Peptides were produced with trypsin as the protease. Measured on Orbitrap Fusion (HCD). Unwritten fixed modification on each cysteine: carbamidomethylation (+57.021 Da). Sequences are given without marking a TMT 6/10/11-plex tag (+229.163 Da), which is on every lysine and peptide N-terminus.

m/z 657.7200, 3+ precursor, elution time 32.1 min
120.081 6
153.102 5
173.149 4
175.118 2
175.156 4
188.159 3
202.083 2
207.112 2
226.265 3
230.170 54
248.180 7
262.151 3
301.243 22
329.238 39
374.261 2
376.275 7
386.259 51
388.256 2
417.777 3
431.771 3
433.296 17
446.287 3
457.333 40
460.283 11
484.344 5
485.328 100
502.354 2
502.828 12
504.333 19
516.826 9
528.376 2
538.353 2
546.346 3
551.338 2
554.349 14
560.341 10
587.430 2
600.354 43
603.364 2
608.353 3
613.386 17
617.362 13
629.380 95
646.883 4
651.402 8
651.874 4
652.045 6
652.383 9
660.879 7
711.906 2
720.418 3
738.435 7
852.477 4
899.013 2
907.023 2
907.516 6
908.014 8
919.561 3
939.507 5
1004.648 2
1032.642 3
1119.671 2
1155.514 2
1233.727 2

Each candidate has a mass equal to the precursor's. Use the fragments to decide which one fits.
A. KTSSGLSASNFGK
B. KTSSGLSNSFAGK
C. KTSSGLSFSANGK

B, KTSSGLSNSFAGK. The b and y ions that match come to 13 for A, 19 for B and 13 for C.

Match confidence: confident
Peak assignments: intact tag = 230.170; y3 = 504.333; y2 = 433.296; b8++ = 617.362; b5++ = 460.283; b7++ = 560.341; parent-NH3+++ M+1 = 652.383; b6++ = 516.826; y4 = 651.402; y1 = 376.275; y5 = 738.435; b9++ = 660.879; Imm-F = 120.081; parent-NH3+++ = 652.045; y7 = 939.507; b9-H2O++ = 651.874; y6 = 852.477; b5 = 919.561; b4++ = 431.771; y5-H2O = 720.418; b8-H2O++ = 608.353; b6 = 1032.642; b7 = 1119.671; a6 = 1004.648; b8 = 1233.727; b1 = 587.430; b7-H2O++ = 551.338; b3++ = 388.256